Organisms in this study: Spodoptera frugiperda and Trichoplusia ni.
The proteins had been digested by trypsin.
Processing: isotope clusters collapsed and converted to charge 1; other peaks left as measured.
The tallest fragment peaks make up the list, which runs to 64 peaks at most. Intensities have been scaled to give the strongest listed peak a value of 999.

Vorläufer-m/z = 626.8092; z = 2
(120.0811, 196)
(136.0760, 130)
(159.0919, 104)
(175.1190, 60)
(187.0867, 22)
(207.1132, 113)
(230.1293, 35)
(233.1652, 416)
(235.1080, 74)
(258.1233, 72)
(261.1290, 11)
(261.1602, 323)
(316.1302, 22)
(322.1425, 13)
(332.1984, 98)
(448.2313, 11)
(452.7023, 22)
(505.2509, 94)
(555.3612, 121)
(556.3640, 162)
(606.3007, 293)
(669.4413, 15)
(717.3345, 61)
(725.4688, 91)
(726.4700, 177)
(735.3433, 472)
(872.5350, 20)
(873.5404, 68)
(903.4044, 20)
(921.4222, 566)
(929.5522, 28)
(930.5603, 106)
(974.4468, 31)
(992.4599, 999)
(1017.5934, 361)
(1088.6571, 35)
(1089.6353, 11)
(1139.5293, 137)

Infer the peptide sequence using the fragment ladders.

A precursor at m/z 626.8092 with charge 2+ means a neutral mass of 1251.604 Da.

y series (read from the C-terminus; start 19.018, water plus a proton):
y1 175.1190: +156.1012 = R
y3 448.2313: +273.1123 = a gap, perhaps C(+57.02) + L/I, or S + W
y4 505.2509: +57.0196 = G
y5 606.3007: +101.0498 = T
y6 735.3433: +129.0426 = E
y7 921.4222: +186.0789 = W
y8 992.4599: +71.0377 = A
y9 1139.5293: +147.0694 = F
The gap from the last y ion to the whole peptide (MH+) is 113.08, which corresponds to L/I

The b series goes from the N-terminus, and its starting value is a proton (1.007):
b2 261.1602: +260.1529 = a gap, perhaps F + L/I
b3 332.1984: +71.0382 = A

What the steps support is LFAWETG[273.1123 Da]R; they leave the rest open. Any L could be I.

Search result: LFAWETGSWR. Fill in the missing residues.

273.1123 = SW (calculated 273.111)
Peptide mass: 1251.604 Da (calculated).

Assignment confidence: very strong
Interpreted peaks: 120.08 imm. F | 159.09 imm. W | 175.12 y1+ | 230.13 internal AW-CO | 233.17 a2+ | 258.12 internal AW | 261.16 b2+ | 316.13 internal WE | 332.20 b3+ | 448.23 y3+ | 452.70 y7-NH3++ | 505.25 y4+ | 606.30 y5+ | 717.33 y6-H2O+ | 735.34 y6+ | 903.40 y7-H2O+ | 921.42 y7+ | 974.45 y8-H2O+ | 992.46 y8+ | 1139.53 y9+